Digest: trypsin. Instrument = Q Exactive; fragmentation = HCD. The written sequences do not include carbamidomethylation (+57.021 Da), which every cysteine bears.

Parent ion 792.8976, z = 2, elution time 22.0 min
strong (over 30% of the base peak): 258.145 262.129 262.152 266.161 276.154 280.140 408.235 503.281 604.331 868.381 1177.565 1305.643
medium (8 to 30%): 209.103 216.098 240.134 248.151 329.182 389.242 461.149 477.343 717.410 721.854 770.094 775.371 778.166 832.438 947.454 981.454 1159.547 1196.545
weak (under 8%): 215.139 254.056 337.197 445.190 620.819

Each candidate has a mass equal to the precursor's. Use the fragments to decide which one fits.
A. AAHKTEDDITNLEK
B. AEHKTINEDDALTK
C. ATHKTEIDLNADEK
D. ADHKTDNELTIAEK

AAHKTEDDITNLEK, choice A.

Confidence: 99%
Peak assignments: 209.103 is internal AH | 215.139 is internal IT | 216.098 is internal TN | 258.145 is y(2)-18 | 262.129 is b(3)-18 | 266.161 is internal HK | 276.154 is y(2) | 280.140 is b(3) | 329.182 is internal ITN | 337.197 is internal AHK | 389.242 is y(3) | 408.235 is b(4) | 445.190 is internal DDIT | 461.149 is internal TEDD | 503.281 is y(4) | 604.331 is y(5) | 717.410 is y(6) | 721.854 is y(12)(2+) | 832.438 is y(7) | 868.381 is b(8) | 947.454 is y(8) | 981.454 is b(9) | 1159.547 is y(10)-18 | 1177.565 is y(10) | 1196.545 is b(11) | 1305.643 is y(11)